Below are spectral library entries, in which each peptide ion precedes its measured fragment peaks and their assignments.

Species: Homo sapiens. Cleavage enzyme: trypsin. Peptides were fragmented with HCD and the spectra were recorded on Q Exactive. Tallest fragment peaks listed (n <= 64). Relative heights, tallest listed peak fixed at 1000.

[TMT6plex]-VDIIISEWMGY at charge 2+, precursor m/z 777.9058
'101.071': 13
'102.055': 123 = immonium E
'104.053': 226 = immonium M
'110.071': 47
'120.080': 94
'132.080': 74
'136.075': 142 = immonium Y
'149.070': 19
'159.091': 1000 = immonium W
'175.118': 25
'182.080': 89 = y1
'183.112': 42 = int(IS-H2O)
'187.085': 46
'188.159': 12
'189.068': 41 = int(MG)
'193.096': 50
'199.071': 15 = int(SE-H2O)
'201.122': 19 = int(IS)
'201.132': 13
'215.783': 12
'217.081': 47 = int(SE)
'225.123': 12
'230.168': 129 = intact tag
'239.101': 125 = y2
'242.128': 12
'270.122': 19
'273.211': 25
'290.130': 24 = int(WM-CO)
'291.221': 47
'301.243': 19 = a1
'312.152': 23
'318.124': 12 = int(WM)
'329.238': 49 = b1
'371.187': 68
'376.274': 108
'426.770': 15
'435.776': 17
'444.263': 298 = b2
'473.322': 14
'475.342': 12
'503.044': 13
'503.438': 22
'529.350': 21 = a3
'556.347': 19
'557.347': 427 = b3
'593.333': 34
'601.517': 12
'615.404': 12
'642.437': 56 = a4
'669.429': 13
'670.430': 625 = b4
'681.598': 12
'755.516': 18 = a5
'783.513': 253 = b5
'852.534': 152 = b6-H2O
'870.543': 163 = b6
'953.580': 19
'971.589': 19 = a7
'981.576': 190 = b7-H2O
'999.587': 220 = b7
'1056.603': 14
'1236.220': 14
'1479.293': 14
'1520.853': 18
Estimated confidence: 99%